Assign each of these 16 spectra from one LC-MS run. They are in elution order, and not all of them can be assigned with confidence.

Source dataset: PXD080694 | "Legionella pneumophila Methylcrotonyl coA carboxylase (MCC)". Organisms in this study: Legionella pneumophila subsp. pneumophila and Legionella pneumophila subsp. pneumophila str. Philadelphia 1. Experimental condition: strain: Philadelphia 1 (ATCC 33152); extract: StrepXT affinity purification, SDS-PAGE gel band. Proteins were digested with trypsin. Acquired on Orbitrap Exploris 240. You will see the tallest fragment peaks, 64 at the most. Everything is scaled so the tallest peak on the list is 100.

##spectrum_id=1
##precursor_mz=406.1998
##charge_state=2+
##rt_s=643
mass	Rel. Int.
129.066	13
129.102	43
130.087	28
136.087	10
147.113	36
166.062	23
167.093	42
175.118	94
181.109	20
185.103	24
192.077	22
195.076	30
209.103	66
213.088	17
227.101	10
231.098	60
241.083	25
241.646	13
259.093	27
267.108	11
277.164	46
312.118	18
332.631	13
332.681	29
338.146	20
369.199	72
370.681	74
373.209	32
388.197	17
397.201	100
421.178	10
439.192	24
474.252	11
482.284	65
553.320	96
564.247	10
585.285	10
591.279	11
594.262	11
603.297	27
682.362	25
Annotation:
147.113 y1 +K
373.209 y3 +PE
474.252 y4 +T
603.297 y5 +E
370.681 y6^2 +H
209.103 b2 +AH
338.146 b3 +E
439.192 b4 +T
129.102 y1-18
130.087 y1-17
585.285 y5-18
421.178 b4-18
181.109 a2
397.201 prec-18^2
Peptide call: AHETPEK
Assignment confidence: confident, 99%
Elemental formula: C34H54N10O13 | Bonds covered: 5 of 6 | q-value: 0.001 | Protein match: Succinate--CoA ligase [ADP-forming] subunit beta (sucC, Q5X7K6) | Species: Legionella pneumophila | Measured neutral mass: 810.385 Da | Order not fixed by the main ion series: P5-E6

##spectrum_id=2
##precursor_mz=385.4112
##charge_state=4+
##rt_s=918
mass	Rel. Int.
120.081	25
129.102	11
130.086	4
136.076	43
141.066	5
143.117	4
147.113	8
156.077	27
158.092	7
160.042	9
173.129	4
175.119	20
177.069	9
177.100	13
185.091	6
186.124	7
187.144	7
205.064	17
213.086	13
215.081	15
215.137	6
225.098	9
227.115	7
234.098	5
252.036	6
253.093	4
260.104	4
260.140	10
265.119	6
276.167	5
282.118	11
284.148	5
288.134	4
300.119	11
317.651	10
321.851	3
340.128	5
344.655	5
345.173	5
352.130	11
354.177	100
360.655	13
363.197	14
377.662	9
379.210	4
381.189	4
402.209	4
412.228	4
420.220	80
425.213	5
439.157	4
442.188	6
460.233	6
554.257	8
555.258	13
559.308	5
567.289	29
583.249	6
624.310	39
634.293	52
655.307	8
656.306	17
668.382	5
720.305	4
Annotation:
156.077 y1 +H
227.115 y2 +A
225.098 b2 +HS
282.118 b3 +G
381.189 b4 +V
583.249 b6 +SD
720.305 b7 +H
360.655 b7^2
442.188 b8^2 +Y
439.157 y4-17
136.076 Y immonium
Peptide call: HSGVSDHYAENDAH
Assignment confidence: fairly confident, 85%
Elemental formula: C63H87N21O25 | Bonds covered: 8 of 13 | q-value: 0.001 | Protein match: Propionyl CoA carboxylase beta subunit (lpg1827, Q5ZUH1) | Species: Legionella pneumophila | Measured neutral mass: 1537.616 Da | Order not fixed by the main ion series: H1-S2, S5-D6, A9-D12

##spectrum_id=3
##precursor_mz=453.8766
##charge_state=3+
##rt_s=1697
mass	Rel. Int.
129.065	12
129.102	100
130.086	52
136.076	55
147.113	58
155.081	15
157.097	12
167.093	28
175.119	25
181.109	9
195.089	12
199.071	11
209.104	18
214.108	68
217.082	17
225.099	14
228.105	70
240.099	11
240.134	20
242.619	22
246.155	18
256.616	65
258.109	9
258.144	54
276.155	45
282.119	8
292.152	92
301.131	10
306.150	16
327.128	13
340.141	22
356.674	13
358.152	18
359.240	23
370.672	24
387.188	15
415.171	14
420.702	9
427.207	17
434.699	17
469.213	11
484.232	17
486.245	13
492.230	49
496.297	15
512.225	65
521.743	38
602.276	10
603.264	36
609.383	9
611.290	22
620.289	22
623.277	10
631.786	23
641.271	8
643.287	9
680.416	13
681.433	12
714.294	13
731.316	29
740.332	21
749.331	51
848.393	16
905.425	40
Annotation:
147.113 y1 +K
276.155 y2 +E
492.230 y4 +SE
620.289 y5 +Q
749.331 y6 +E
848.393 y7 +V
905.425 y8 +G
521.743 y9^2 +H
631.786 y11^2 +GY
155.081 b2 +PG
228.105 b4^2 +YH
512.225 b5 +G
256.616 b5^2
611.290 b6 +V
306.150 b6^2
740.332 b7 +E
370.672 b7^2
434.699 b8^2 +Q
129.102 y1-18
130.086 y1-17
258.144 y2-18
387.188 y3-18
602.276 y5-18
731.316 y6-18
623.277 y11-17^2
469.213 b9-18^2
484.232 a5
157.097 GV internal
167.093 HG-28 internal
195.089 HG internal
199.071 SE-18 internal
217.082 SE internal
240.099 EQ-18 internal
258.109 EQ internal
301.131 YH internal
358.152 GYH internal
415.171 GYHG internal
136.076 Y immonium
Peptide call: PGYHGVEQSEEK
Assignment confidence: confident, 99%
Elemental formula: C58H86N16O22 | Bonds covered: 10 of 11 | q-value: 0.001 | Protein match: Biotin carboxylase (lpg1829, Q5ZUG9) | Species: Legionella pneumophila | Measured neutral mass: 1358.608 Da | Order not fixed by the main ion series: S9-E10

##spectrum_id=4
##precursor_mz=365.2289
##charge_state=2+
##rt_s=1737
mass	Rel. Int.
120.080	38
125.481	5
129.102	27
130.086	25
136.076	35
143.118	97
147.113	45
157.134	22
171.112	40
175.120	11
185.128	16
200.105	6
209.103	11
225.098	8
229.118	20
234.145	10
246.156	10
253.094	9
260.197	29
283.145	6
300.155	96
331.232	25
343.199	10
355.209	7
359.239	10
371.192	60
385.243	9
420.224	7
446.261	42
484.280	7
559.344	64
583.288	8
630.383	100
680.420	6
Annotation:
147.113 y1 +K
260.197 y2 +I
331.232 y3 +A
446.261 y4 +D
559.344 y5 +I
630.383 y6 +A
171.112 b2 +VA
129.102 y1-18
130.086 y1-17
143.118 a2
157.134 AI-28 internal
185.128 AI internal
229.118 ID internal
300.155 AID internal
371.192 AIDA internal
Peptide call: VAIDAIK
Assignment confidence: confident, 99%
Elemental formula: C33H60N8O10 | Bonds covered: 6 of 6 | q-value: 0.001 | Protein match: Oxaloacetate decarboxylase alpha subunit (lpg0466, Q5ZYA6) | Species: Legionella pneumophila | Measured neutral mass: 728.443 Da | Order not fixed by the main ion series: none

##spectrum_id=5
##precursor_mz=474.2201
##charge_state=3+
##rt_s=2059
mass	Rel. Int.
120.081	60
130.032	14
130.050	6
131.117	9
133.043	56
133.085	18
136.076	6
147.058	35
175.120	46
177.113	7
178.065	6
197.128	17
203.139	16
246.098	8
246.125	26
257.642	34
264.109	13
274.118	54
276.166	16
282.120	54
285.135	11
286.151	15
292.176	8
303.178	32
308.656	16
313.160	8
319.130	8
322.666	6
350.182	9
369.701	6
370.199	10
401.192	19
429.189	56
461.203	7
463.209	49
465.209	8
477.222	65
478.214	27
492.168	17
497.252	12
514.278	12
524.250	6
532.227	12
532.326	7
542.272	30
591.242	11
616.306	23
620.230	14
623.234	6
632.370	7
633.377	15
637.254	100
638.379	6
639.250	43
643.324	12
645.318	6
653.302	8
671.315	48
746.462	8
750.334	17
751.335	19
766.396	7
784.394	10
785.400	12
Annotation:
175.120 y1 +R
303.178 y2 +Q
477.222 y3 +C[+71.0371]
637.254 y4 +C[+57.0215]
319.130 y4^2
750.334 y5 +L
282.120 b3 +GSH
429.189 b4 +F
542.272 b5 +I
671.315 b6 +E
784.394 b7 +L
286.151 y2-17
620.230 y4-17
264.109 b3-18
653.302 b6-18
766.396 b7-18
401.192 a4
514.278 a5
643.324 a6
285.135 HF internal
120.081 F immonium
133.043 C(cam) immonium
Peptide call: GSHFIELC[+57.0215]C[+71.0371]QR
Assignment confidence: fairly confident, 90%
Elemental formula: C59H93N19O18S2 | Bonds covered: 8 of 10 | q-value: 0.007 | Protein match: Propionyl CoA carboxylase beta subunit (lpg1827, Q5ZUH1) | Species: Legionella pneumophila | Measured neutral mass: 1419.638 Da | Order not fixed by the main ion series: G1-H3

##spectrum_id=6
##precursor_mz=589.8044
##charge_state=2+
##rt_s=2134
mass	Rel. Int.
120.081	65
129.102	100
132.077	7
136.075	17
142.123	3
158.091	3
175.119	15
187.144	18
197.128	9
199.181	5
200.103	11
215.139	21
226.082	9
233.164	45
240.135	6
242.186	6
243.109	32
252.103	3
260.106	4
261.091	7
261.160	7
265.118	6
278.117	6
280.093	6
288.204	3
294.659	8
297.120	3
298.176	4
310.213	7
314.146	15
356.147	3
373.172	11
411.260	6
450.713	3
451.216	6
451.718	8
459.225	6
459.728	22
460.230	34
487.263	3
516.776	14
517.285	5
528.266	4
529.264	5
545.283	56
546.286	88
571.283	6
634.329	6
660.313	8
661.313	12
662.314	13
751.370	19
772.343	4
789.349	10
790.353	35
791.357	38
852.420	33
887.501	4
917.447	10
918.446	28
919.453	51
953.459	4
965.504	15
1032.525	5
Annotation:
175.119 y1 +R
545.283 y4 +PWS
660.313 y5 +D
789.349 y6 +E
917.447 y7 +K
459.225 y7^2
261.160 b2 +FL
158.091 y1-17
450.713 y7-17^2
233.164 a2
373.172 KED internal
120.081 F immonium
451.216 y7-17^2 iso1
459.728 y7^2 iso1
546.286 y4 iso1
661.313 y5 iso1
790.353 y6 iso1
918.446 y7 iso1
Peptide call: FLKEDPWSR picked at isotope +1
Assignment confidence: leaning, 75%
Measured neutral mass: 1177.594 Da (M+1 peak)

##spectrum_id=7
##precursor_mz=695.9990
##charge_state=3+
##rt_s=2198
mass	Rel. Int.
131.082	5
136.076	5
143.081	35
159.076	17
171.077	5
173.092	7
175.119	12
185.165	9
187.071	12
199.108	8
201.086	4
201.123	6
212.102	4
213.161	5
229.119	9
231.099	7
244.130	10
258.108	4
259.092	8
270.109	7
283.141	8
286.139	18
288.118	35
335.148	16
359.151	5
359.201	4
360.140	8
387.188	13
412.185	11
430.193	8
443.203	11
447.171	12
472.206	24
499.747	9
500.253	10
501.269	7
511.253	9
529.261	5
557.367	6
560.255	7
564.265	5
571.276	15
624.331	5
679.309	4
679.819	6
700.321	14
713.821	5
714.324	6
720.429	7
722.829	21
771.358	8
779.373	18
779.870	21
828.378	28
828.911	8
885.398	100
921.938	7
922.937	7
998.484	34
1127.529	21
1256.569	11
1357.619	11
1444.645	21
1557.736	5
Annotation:
175.119 y1 +R
335.148 y2 +C[+57.0215]
472.206 y3 +H
571.276 y4 +V
286.139 y4^2
700.321 y5 +E
771.358 y6 +A
828.378 y7 +G
885.398 y8 +G
443.203 y8^2
998.484 y9 +L
499.747 y9^2
1127.529 y10 +E
564.265 y10^2
1256.569 y11 +E
1357.619 y12 +T
679.309 y12^2
1444.645 y13 +S
722.829 y13^2
1557.736 y14 +I
779.373 y14^2
828.911 y15^2 +V
921.938 y17^2 +GE
143.081 b2 +AA
244.130 b3 +T
430.193 b5 +GE
529.261 b6 +V
713.821 y13-18^2
714.324 y13-17^2
283.141 b4-18
412.185 b5-18
511.253 b6-18
624.331 b7-18
501.269 a6
131.082 TG-28 internal
159.076 TG internal
173.092 AT internal
185.165 VI-28 internal
187.071 GE internal
201.086 AE internal
201.123 IS internal
213.161 VI internal
229.119 EV internal
231.099 TE internal
258.108 GAE internal
259.092 EE internal
270.109 TGE-18 internal
288.118 TGE internal
360.140 TEE internal
387.188 TGEV internal
447.171 STEE internal
500.253 y9^2 iso1
779.870 y14^2 iso1
Peptide call: AATGEVISTEELGGAEVHC[+57.0215]R
Assignment confidence: leaning, 75%
Measured neutral mass: 2084.975 Da

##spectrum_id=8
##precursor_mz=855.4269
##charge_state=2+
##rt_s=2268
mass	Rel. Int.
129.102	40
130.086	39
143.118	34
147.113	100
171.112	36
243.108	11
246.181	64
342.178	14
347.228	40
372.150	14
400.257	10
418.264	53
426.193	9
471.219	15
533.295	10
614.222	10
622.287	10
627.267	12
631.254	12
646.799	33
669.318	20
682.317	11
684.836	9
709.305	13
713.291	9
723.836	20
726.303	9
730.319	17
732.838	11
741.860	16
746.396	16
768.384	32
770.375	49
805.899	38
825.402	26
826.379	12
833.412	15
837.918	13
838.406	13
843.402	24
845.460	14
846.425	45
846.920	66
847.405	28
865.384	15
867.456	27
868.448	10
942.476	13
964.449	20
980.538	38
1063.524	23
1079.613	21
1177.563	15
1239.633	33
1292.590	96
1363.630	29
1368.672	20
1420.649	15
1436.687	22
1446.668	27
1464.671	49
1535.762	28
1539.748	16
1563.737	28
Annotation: -
Peptide call: no confident match
Measured neutral mass: 1708.839 Da

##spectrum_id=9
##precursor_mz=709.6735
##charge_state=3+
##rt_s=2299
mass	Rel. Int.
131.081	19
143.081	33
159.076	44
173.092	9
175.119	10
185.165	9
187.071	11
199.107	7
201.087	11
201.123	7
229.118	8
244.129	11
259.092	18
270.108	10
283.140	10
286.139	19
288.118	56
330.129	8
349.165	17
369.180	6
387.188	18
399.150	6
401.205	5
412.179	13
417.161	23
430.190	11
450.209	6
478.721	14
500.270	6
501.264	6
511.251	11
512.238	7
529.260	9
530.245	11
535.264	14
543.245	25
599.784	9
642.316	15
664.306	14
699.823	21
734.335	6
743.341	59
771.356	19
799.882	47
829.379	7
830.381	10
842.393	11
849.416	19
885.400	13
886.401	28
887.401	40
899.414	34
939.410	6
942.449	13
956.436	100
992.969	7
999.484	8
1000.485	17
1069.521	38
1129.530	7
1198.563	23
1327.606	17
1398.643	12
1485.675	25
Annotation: -
Peptide call: not identified
Measured neutral mass: 2125.999 Da

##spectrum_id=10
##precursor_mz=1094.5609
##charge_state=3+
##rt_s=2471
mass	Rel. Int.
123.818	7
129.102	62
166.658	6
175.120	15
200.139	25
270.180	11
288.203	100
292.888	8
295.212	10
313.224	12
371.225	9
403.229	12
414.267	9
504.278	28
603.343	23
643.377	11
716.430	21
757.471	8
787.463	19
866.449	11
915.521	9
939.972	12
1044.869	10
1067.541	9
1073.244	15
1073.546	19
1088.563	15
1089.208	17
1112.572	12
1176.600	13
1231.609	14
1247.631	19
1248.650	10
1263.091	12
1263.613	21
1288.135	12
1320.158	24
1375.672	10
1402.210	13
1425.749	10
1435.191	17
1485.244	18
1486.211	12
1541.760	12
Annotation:
175.120 y1 +R
288.203 y2 +L
403.229 y3 +D
504.278 y4 +T
603.343 y5 +V
716.430 y6 +L
787.463 y7 +A
915.521 y8 +Q
1176.600 y10 +NM[+15.9949]
1247.631 y11 +A
1375.672 y12 +Q
866.449 y15^2 +KNN
939.972 y16^2 +F
1263.091 y22^2
200.139 b2 +AK
313.224 b3 +L
414.267 b4 +T
643.377 b6 +TQ
1425.749 y13-64
295.212 b3-18
1088.563 prec-17^3
Peptide call: AKLTTQINTSSQEFKNNQANM[+15.9949]QALVTDLR picked at isotope +1
Assignment confidence: fairly confident, 95%
Elemental formula: C137H230N42O49S | Bonds covered: 18 of 28 | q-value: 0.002 | Protein match: Propionyl CoA carboxylase beta subunit (lpg1827, Q5ZUH1) | Species: Legionella pneumophila | Measured neutral mass: 3280.661 Da (M+1 peak) | Order not fixed by the main ion series: A1-K2, T5-Q6, N8-E13, K15-N17, N20-M21

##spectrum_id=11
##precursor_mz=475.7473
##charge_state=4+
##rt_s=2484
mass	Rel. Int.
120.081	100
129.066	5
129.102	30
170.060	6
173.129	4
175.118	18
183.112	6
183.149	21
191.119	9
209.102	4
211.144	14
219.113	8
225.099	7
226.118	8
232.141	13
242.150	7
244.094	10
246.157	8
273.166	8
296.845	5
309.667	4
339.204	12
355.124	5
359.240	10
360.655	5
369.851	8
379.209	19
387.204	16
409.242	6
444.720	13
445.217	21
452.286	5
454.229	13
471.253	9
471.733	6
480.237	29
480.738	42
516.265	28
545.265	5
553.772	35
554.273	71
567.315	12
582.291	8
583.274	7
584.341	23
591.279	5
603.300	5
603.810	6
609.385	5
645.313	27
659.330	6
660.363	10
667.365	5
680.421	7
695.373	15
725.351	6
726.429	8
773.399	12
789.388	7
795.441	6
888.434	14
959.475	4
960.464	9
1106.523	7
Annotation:
175.118 y1 +R
232.141 y2 +G
379.209 y3 +F
516.265 y4 +H
645.313 y5 +E
773.399 y6 +K
387.204 y6^2
888.434 y7 +D
444.720 y7^2
959.475 y8 +A
480.237 y8^2
1106.523 y9 +F
553.772 y9^2
603.300 y10^2 +V
211.144 b2 +LP
452.286 b4 +LQ
567.315 b5 +D
695.373 b6 +Q
471.733 y8-17^2
545.265 y9-17^2
183.149 a2
471.253 prec-18^4
191.119 FA-28 internal
219.113 FA internal
242.150 LQ internal
244.094 QD internal
339.204 PLQ internal
454.229 PLQD internal
582.291 PLQDQ internal
120.081 F immonium
Peptide call: LPLQDQVFADKEHFGR
Assignment confidence: confident, 99%
Elemental formula: C86H130N24O25 | Bonds covered: 13 of 15 | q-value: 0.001 | Protein match: Propionyl CoA carboxylase beta subunit (lpg1827, Q5ZUH1) | Species: Legionella pneumophila | Measured neutral mass: 1898.960 Da | Order not fixed by the main ion series: L1-P2, L3-Q4

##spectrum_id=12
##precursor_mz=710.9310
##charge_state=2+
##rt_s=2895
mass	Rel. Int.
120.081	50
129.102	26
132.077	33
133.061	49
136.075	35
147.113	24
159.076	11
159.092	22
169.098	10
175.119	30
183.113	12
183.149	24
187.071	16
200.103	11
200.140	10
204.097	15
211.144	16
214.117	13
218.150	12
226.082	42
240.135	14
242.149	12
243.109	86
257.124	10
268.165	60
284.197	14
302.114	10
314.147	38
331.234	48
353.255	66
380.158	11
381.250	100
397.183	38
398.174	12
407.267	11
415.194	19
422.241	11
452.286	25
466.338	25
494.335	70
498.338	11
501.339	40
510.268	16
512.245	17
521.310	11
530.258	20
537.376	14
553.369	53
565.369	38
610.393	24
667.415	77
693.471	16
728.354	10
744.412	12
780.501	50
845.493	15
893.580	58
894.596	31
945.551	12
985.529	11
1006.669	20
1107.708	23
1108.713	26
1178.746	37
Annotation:
147.113 y1 +K
553.369 y5
610.393 y6 +G
667.415 y7 +G
780.501 y8 +L
893.580 y9 +L
1006.669 y10 +I
1107.708 y11 +T
1178.746 y12 +A
243.109 b2 +NQ
314.147 b3 +A
415.194 b4 +T
129.102 y1-18
226.082 b2-17
397.183 b4-18
398.174 b4-17
510.268 b5-18
284.197 LLG internal
407.267 PPLV internal
1108.713 y11 iso1
Peptide call: NQATILLGGPPLVK
Assignment confidence: leaning, 75%
Measured neutral mass: 1419.847 Da

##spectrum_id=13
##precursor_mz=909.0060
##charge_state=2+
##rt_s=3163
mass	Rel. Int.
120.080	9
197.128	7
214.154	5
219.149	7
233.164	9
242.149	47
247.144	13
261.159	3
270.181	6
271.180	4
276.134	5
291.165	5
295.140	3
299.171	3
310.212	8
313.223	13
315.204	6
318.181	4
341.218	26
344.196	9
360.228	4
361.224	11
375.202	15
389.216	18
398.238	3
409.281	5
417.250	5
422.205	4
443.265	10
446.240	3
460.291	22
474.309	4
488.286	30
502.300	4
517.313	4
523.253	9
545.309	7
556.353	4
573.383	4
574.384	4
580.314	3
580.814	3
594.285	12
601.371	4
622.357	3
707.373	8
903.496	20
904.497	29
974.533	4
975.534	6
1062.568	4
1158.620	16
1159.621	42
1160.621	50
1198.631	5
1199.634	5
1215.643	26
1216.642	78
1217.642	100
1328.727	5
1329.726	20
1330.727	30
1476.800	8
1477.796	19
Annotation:
291.165 y3 +GSK
422.205 y4 +M
523.253 y5 +T
594.285 y6 +A
707.373 y7 +I
903.496 y9 +PV
974.533 y10 +A
1158.620 y12 +PS
1215.643 y13 +G
1328.727 y14 +I
242.149 b3 +AGI
341.218 b4 +V
488.286 b5 +F
601.371 b6 +I
214.154 a3
313.223 a4
460.291 a5
270.181 GIV internal
310.212 PVI internal
318.181 FIG internal
360.228 IVF internal
417.250 GIVF internal
120.080 F immonium
904.497 y9 iso1
975.534 y10 iso1
1159.621 y12 iso1
1160.621 y12 iso2
1216.642 y13 iso1
1217.642 y13 iso2
1329.726 y14 iso1
1330.727 y14 iso2
Peptide call: AGIVFIGPSAPVIATMGSK picked at isotope +1
Assignment confidence: confident, 99%
Elemental formula: C83H138N20O23S | Bonds covered: 12 of 18 | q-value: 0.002 | Protein match: Biotin carboxylase (lpg2664, Q5ZS55) | Species: Legionella pneumophila | Measured neutral mass: 1815.997 Da (M+1 peak) | Order not fixed by the main ion series: A1-I3, P8-S9, P11-V12, G17-K19

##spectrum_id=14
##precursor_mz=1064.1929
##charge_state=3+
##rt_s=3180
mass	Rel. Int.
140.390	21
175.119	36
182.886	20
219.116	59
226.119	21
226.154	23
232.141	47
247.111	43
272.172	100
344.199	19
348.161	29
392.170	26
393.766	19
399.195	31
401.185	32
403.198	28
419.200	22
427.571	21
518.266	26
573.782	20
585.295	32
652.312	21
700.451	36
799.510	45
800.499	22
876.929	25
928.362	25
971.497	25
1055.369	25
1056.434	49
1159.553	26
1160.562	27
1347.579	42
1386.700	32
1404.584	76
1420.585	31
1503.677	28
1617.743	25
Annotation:
175.119 y1 +R
232.141 y2 +G
392.170 y3 +C[+57.0215]
928.362 y8
1056.434 y10 +GA
1347.579 y13 +GSF
1404.584 y14 +G
247.111 b2 +M[+15.9949]V
348.161 b3 +T
419.200 b4 +A
518.266 b5 +V
401.185 b4-18
219.116 a2
226.154 PK internal
Peptide call: M[+15.9949]VTAVANANVPKFTIIVGGSFGAGNYAMC[+57.0215]GR picked at isotope +1
Assignment confidence: fairly confident, 85%
Elemental formula: C139H221N39O41S3 | Bonds covered: 11 of 30 | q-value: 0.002 | Protein match: Propionyl CoA carboxylase beta subunit (lpg1827, Q5ZUH1) | Species: Legionella pneumophila | Measured neutral mass: 3189.557 Da (M+1 peak) | Order not fixed by the main ion series: M1-V2, A6-V17, G19-F21, G22-A23, G24-M28

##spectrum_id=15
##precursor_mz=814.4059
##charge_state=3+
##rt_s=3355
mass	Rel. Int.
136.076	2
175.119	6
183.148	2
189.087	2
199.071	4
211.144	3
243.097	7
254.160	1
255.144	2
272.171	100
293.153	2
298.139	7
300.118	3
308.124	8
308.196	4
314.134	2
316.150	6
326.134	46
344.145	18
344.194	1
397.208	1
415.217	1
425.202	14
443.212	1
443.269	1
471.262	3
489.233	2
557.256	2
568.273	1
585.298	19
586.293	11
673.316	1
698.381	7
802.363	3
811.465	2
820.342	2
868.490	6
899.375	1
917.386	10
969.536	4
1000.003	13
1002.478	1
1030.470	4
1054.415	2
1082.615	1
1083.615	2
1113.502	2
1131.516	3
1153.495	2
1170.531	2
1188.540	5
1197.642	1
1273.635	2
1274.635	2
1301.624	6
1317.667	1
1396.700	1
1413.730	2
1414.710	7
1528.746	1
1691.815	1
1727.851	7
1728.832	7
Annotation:
175.119 y1 +R
272.171 y2 +P
585.298 y5 +PTD
293.153 y5^2
698.381 y6 +I
811.465 y7 +I
868.490 y8 +G
969.536 y9 +T
1082.615 y10 +L
1197.642 y11 +D
1413.730 y13 +SE
1528.746 y14 +D
1691.815 y15 +Y
1000.003 y18^2 +PPL
243.097 b2 +[+27.9949]-VD
344.145 b3 +T
443.212 b4 +V
254.160 y2-18
255.144 y2-17
568.273 y5-17
1396.700 y13-17
326.134 b3-18
425.202 b4-18
316.150 a3
415.217 a4
183.148 PL-28 internal
211.144 PL internal
308.196 PPL internal
314.134 PTD internal
471.262 PPLY internal
489.233 PLYD internal
673.316 PPLYDS internal
136.076 Y immonium
1083.615 y10 iso1
Peptide call: [+27.9949]-VDTVPPLYDSEDLTGIIPTDPR
Assignment confidence: fairly confident, 90%
Elemental formula: C108H169N25O39 | Bonds covered: 15 of 21 | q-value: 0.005 | Protein match: Propionyl CoA carboxylase beta subunit (lpg1827, Q5ZUH1) | Species: Legionella pneumophila | Measured neutral mass: 2440.196 Da | Order not fixed by the main ion series: V1-D2, P5-L7, S10-E11, P18-D20

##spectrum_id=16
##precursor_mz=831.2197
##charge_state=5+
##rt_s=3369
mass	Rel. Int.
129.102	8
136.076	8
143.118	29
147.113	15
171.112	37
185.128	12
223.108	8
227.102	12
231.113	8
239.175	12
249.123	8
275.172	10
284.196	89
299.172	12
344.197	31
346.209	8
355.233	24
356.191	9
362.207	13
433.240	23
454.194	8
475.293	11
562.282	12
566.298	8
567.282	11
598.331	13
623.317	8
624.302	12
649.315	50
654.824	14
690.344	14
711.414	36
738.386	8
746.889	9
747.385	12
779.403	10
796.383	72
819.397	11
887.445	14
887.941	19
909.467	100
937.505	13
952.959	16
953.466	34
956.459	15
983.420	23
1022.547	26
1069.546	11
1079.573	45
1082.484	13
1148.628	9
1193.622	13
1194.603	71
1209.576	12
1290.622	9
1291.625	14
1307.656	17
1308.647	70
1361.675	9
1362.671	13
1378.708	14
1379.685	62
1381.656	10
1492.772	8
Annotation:
147.113 y1 +K
819.397 y7
956.459 y8 +H
1069.546 y9 +L
779.403 y13^2
887.445 y15^2 +SE
952.959 y16^2 +M
598.331 b5
711.414 b6 +I
937.505 b8 +PE
129.102 y1-18
1362.671 b25-17^2
136.076 Y immonium
887.941 y15^2 iso1
953.466 y16^2 iso1
Peptide call: KNNQLIPEPLLTQSSAPDNSVMSEFDIILHGESYHVK picked at isotope +1
Assignment confidence: tentative, 50%
Alternative assignments: KNNQLIPEPLLTQSSAPDN[+0.9840]SVMSEFDIILHGESYHVK [doubtful, 35%]
The 1 Da shift has two readings: isotope or deamidation.
Protein match: Oxaloacetate decarboxylase alpha subunit (lpg0466, Q5ZYA6) | Species: Legionella pneumophila | Measured neutral mass: 4151.062 Da (M+1 peak)